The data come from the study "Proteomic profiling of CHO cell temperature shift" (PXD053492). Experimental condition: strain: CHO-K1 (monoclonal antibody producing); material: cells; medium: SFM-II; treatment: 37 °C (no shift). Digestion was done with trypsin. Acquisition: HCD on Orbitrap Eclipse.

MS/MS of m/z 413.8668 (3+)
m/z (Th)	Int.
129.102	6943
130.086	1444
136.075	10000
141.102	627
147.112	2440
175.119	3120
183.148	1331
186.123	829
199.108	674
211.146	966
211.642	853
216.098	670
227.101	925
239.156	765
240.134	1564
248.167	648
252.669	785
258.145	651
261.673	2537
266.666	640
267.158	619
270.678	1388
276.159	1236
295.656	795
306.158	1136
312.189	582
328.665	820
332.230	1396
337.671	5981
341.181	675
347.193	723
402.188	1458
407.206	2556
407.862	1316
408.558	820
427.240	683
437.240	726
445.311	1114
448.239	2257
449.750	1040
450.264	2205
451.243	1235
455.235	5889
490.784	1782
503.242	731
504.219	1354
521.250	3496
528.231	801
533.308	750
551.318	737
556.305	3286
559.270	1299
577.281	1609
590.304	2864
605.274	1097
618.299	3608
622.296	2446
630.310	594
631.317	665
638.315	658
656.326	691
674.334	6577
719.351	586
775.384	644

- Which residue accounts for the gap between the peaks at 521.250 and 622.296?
  Here the gap is 101.046, a match for threonine (T) with its residue mass of 101.048.

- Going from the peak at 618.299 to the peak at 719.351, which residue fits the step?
  Gap of 101.052 observed, consistent with residue mass 101.048 for threonine (T).

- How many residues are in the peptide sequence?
  Number of residues: 11.

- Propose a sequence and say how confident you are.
  1) RPGSGYTNTMR | 99%

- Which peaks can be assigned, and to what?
  136.075 [imm Y], 175.119 [y1], 306.158 [y2], 407.206 [y3], 407.862 [p-18^3], 427.240 [a5], 455.235 [b5], 503.242 [y4-18], 504.219 [y4-17], 521.250 [y4], 590.304 [a6], 605.274 [y5-17], 618.299 [b6], 622.296 [y5], 719.351 [b7]